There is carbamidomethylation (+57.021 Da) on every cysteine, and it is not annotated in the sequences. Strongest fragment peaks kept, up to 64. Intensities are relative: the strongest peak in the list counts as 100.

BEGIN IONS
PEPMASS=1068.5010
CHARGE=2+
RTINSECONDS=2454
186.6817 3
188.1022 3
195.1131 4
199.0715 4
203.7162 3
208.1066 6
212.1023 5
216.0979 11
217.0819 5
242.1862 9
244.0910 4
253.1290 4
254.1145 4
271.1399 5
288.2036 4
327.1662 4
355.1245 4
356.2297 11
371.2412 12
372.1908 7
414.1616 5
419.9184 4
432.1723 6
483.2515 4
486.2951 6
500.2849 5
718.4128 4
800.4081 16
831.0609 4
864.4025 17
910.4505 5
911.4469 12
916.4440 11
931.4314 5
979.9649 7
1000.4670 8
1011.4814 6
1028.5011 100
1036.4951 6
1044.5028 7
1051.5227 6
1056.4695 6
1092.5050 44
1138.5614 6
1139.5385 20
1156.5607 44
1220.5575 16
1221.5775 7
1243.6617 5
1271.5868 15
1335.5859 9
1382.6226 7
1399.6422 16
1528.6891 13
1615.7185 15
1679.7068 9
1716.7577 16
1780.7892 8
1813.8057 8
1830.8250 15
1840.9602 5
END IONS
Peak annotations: 288.2036 is y2 +IR, 864.4025 is y7, 1092.5050 is y9 +PM, 1220.5575 is y10 +Q, 1335.5859 is y11 +D, 1679.7068 is y14 +SEQ, 1780.7892 is y15 +T, 242.1862 is b2 +LK, 356.2297 is b3 +N, 916.4440 is b8, 1044.5028 is b9 +Q, 371.2412 is y3-CH4SO, 500.2849 is y4-CH4SO, 800.4081 is y7-CH4SO, 1028.5011 is y9-CH4SO, 1156.5607 is y10-CH4SO, 1271.5868 is y11-CH4SO, 1399.6422 is y12-CH4SO, 1528.6891 is y13-CH4SO, 1615.7185 is y14-CH4SO, 1716.7577 is y15-CH4SO, 1036.4951 is precursor-CH4SO^2, 432.1723 is NTSE internal
Matches:
1) LKNTSEQDQPMGGWEM(ox)IR (high, 90%)
Mods: oxidation on M16 | Elemental formula: C89H142N26O31S2 | Precursor mass error: +4.6 ppm | Intensity explained: 64% | Cleavages seen: 8 of 17 | Taxon: Homo sapiens | Stretches of unproven order: L1-K2, S5-Q7, P10-M11, G12-M16, I17-R18

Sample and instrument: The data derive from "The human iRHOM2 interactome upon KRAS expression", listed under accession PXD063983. Taxonomy: Homo sapiens. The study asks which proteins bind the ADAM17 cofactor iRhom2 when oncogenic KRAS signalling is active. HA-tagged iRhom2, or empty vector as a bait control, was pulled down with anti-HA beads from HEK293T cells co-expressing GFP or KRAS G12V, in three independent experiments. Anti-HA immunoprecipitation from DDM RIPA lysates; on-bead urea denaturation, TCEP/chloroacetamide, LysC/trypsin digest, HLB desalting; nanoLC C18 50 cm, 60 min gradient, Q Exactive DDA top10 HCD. Experimental condition: material: cells (anti-HA immunoprecipitate); genotype: empty vector; treatment: KRAS G12V expression; medium: DMEM high glucose with 10% FBS; extract: anti-HA pull-down, on-bead tryptic digest. Proteolysis: trypsin. Fragment spectra were generated by HCD and measured on Q Exactive.